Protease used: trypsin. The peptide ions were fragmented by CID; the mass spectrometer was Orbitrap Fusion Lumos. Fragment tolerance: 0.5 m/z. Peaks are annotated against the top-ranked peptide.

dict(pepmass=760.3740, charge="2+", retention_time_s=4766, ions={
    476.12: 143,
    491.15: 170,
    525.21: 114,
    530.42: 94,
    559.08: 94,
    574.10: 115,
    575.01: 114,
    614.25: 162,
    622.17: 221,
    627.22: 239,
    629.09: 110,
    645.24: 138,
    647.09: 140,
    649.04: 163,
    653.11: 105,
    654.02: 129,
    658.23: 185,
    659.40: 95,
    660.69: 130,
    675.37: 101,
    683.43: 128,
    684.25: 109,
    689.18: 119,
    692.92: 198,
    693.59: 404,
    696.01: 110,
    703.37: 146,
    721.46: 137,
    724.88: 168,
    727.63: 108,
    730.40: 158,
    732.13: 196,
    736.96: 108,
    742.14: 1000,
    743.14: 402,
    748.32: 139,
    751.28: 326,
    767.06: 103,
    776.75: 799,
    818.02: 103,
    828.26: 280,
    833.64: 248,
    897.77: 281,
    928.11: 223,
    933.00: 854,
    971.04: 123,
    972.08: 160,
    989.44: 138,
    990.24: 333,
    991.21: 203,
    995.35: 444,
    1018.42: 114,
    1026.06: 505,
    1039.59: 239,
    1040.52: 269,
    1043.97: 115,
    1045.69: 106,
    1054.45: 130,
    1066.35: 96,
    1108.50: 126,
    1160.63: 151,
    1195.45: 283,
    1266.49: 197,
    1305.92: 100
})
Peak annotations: y7+ (995.35), prec-H2O++ (751.28), y9+ (1195.45), y10+ (1266.49), y4+ (476.12), y11++ (683.43), y8+ (1108.50), b6+ (525.21)
Candidate sequences: {"GPVASIC(nem)YQGLMR": "strong"}
Modified residues: N-ethylmaleimide on C7; Monoisotopic mass: 1518.7323 Da; Precursor error: +0.8 ppm; Share of listed intensity explained: 13%; Cleavages seen: 6 of 12; Stretches of unproven order: G1-P2, C7-Q9, G10-R13